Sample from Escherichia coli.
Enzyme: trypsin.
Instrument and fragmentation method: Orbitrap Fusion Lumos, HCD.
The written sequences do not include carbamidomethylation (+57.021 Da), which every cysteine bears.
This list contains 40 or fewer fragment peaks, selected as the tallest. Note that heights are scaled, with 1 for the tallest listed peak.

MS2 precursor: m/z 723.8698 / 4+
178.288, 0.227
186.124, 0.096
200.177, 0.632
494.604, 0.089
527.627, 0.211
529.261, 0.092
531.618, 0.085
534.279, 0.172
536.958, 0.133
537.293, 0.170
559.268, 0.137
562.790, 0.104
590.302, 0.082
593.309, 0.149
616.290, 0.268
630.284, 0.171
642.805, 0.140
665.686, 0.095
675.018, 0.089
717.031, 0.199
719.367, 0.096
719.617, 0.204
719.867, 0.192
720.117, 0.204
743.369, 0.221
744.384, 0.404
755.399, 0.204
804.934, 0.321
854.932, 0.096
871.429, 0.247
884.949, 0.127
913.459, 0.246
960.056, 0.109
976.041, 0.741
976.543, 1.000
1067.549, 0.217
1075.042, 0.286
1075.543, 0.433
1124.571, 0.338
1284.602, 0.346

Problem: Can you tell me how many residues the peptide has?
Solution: Residues: 25.

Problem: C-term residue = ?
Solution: K, that is, lysine.

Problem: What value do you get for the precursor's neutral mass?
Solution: The neutral mass is 2891.450 Da, from (m/z − 1.00728) × 4.

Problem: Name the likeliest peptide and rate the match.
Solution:
* RMEAAGKPTDKPNLVCGPVQICWHK | secure, 99%

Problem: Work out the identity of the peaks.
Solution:
1075.54 → b20²⁺
744.38 → b7
1284.60 → y10
1124.57 → y9
804.93 → b15²⁺
1075.04 → y18²⁺
616.29 → b6
871.43 → y6
913.46 → b17²⁺
743.37 → y5
1067.55 → y8
755.40 → b14²⁺
719.62 → parent-NH3⁴⁺
720.12 → parent-NH3⁴⁺ 13C2
717.03 → y18³⁺
719.87 → parent-NH3⁴⁺ 13C
534.28 → y8²⁺
630.28 → y4
537.29 → b15³⁺ 13C
593.31 → b11²⁺
642.81 → y10²⁺
559.27 → b5
536.96 → b15³⁺
884.95 → b16²⁺
562.79 → y9²⁺
186.12 → GK internal
719.37 → parent-H2O⁴⁺
529.26 → b10²⁺
590.30 → b16³⁺

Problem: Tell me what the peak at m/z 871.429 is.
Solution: For m/z 871.429, the assignment is y6: the last 6 residues (QICWHK), charge 1+.